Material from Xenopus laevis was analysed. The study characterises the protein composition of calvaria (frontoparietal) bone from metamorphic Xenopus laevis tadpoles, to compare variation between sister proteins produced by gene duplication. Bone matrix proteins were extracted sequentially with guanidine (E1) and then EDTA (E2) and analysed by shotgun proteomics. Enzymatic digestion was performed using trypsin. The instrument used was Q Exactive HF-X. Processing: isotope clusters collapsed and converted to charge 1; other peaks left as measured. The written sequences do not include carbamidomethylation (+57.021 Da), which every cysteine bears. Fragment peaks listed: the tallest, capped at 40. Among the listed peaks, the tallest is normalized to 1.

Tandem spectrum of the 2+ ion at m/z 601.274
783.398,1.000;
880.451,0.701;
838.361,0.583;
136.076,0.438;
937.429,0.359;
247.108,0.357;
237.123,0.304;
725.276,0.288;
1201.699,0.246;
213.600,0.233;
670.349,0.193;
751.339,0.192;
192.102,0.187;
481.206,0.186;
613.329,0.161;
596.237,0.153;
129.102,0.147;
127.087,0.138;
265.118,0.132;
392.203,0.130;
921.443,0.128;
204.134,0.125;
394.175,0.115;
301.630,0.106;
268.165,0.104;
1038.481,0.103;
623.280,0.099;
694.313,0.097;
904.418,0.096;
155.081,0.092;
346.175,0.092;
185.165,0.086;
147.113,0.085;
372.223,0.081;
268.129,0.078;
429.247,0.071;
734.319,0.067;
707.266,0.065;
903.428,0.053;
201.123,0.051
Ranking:
  YTVLEDSCSK | 0.99
Elemental formula: C50H80N12O20S | Calculated monoisotopic mass: 1200.5333 Da | Intensity explained: 44% | Cleavages seen: 8 of 9 | Residues the ladder does not order: C8-S9
Peak assignments: {"129.102": "y1-18", "136.076": "imm(Y)", "147.113": "y1", "201.123": "TV internal", "237.123": "a2", "247.108": "b2-18", "265.118": "b2", "346.175": "b3-18", "394.175": "y3", "481.206": "y4", "596.237": "y5", "707.266": "y6-18", "725.276": "y6", "838.361": "y7", "937.429": "y8", "1038.481": "y9"}